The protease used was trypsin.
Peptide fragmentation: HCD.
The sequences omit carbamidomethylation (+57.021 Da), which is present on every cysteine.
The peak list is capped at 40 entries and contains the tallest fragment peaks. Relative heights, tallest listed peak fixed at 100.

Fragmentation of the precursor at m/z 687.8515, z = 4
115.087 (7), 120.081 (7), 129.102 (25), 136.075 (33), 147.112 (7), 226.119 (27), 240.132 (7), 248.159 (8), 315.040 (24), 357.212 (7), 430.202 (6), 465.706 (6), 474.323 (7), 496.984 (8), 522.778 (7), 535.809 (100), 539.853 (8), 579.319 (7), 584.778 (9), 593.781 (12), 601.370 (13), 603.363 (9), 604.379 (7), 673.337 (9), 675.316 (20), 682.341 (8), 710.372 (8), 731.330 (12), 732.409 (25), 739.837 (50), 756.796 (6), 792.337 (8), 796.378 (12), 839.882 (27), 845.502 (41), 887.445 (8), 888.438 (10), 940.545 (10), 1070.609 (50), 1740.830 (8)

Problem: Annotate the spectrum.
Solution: 147.112 is y1, 248.159 is y2, 474.323 is y4, 603.363 is y5, 732.409 is y6, 845.502 is y7, 1070.609 is y9, 535.809 is y9++, 579.319 is y10++, 357.212 is b3, 887.445 is b8, 593.781 is b11++, 675.316 is b12++, 739.837 is b13++, 796.378 is b14++, 839.882 is b15++, 888.438 is b16++, 129.102 is y1-H2O, 240.132 is b2-H2O, 584.778 is b11-H2O++, 731.330 is b13-NH3++, 226.119 is internal PQ, 710.372 is internal PQLEEL, 136.075 is imm(Y)

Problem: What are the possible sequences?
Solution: KEVKEEGSPDSYELSPQLEELITK
Confidence: very strong

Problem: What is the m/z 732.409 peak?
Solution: The signal at m/z 732.409 corresponds to y6, namely the last 6 residues (EELITK), charge 1+.

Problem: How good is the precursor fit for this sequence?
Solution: Calc. m/z 687.8511, error +0.6 ppm.